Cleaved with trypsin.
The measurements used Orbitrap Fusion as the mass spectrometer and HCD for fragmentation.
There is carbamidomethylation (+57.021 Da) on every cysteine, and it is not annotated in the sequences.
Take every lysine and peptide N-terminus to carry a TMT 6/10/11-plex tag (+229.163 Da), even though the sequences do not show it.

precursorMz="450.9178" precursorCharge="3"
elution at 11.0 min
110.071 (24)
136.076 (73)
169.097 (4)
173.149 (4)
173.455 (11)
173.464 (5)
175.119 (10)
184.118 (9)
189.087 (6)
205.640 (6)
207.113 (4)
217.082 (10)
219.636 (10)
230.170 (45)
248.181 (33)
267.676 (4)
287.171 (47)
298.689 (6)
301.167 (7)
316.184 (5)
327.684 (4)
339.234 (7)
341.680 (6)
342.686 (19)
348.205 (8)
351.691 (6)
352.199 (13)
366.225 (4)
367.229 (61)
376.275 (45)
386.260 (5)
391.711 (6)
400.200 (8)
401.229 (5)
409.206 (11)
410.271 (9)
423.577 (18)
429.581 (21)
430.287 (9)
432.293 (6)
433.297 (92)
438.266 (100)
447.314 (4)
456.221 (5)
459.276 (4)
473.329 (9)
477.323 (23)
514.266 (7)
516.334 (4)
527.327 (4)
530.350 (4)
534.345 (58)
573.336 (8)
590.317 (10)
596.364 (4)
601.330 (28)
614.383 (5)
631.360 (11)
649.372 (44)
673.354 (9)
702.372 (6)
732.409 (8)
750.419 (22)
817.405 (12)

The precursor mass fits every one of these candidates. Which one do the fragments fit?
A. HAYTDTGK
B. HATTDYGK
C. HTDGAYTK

HAYTDTGK, option A. The matched b and y ions number 16 for A, 8 for B and 4 for C.

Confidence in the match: high, 99%
Ions assigned:
immonium H 110.071
immonium Y 136.076
b1^2 184.118
internal TD-CO 189.087
internal TD 217.082
b2^2 219.636
tag ion 230.170
y3^2 267.676
b3^2 301.167
y4-H2O^2 316.184
a1 339.234
b4-H2O^2 342.686
b4^2 351.691
b1 367.229
y1 376.275
b5-H2O^2 400.200
b5^2 409.206
a2 410.271
y2 433.297
b2 438.266
y3-H2O 516.334
y3 534.345
a3 573.336
b3 601.330
y4-H2O 631.360
y4 649.372
b4 702.372
y5-H2O 732.409
y5 750.419
b5 817.405